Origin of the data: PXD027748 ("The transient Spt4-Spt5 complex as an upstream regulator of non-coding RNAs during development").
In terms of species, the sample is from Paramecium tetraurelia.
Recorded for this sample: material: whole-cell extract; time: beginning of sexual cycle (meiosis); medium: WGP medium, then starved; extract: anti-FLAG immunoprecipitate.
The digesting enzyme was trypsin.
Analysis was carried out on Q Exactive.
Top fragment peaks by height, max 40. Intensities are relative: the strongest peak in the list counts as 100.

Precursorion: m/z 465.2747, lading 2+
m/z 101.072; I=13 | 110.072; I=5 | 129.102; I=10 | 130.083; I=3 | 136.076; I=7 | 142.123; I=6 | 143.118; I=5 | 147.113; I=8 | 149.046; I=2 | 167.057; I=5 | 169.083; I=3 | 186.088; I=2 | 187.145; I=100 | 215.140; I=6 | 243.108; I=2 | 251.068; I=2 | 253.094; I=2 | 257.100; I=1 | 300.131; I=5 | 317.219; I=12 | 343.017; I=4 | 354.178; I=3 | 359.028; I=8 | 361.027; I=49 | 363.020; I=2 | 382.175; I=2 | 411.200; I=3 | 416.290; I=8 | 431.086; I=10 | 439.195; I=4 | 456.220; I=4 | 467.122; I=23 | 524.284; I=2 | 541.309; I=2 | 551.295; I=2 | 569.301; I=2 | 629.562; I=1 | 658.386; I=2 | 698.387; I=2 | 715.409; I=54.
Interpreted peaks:
101.072  Q immonium
129.102  y1-H2O
147.113  y1
186.088  internal-GQ
187.145  a2
215.140  b2
243.108  internal-GGQ
300.131  internal-GGGQ
317.219  y3
416.290  y4
658.386  y7
698.387  y8-NH3
715.409  y8
Candidate: TIGGGQVGIK - 99%
Mods: none
Calculated mass: 928.5342 Da
Precursor error: +0.7 ppm
Intensity explained: 58%
Cleavages seen: 5 of 9
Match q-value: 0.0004
Neutral mass: 928.535 Da